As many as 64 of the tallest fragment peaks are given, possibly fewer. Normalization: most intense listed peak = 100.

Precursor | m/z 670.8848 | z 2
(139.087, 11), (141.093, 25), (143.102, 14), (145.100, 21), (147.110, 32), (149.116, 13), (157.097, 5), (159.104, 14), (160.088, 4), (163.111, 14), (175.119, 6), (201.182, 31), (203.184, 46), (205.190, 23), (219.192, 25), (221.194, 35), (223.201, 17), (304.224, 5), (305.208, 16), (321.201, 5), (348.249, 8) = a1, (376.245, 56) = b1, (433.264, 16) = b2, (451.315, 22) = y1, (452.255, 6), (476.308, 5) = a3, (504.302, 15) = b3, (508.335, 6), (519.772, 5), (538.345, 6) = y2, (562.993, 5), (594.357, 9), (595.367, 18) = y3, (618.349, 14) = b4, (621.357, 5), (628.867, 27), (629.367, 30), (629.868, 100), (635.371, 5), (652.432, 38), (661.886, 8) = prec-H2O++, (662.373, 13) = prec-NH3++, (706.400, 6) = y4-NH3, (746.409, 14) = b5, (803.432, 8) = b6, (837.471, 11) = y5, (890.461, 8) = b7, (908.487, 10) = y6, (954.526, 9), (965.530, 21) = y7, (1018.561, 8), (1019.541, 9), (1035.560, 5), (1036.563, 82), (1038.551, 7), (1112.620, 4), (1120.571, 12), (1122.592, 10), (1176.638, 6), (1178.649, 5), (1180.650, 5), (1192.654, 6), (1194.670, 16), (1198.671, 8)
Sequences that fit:
1) [+304.2054]-AGANQGSK[+304.2054] | 90%
Modified residues: an iTRAQ 8-plex tag on the N-terminus and an iTRAQ 8-plex tag on K8
Error: -8.9 ppm
Matched intensity: 25%
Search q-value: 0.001
Protein match: Beta-galactosidase (C7M84_015058, A0A3R7MPL2)
Species: Penaeus vannamei
Neutral mass: 1339.755 Da

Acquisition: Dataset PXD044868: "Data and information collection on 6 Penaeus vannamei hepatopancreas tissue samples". The sample was taken from Penaeus vannamei. Conditions of this sample: material: hepatopancreas; treatment: white spot syndrome virus infection; time: 12 h post infection. enzyme=trypsin. The mass spectrometer used for acquisition was Q Exactive HF.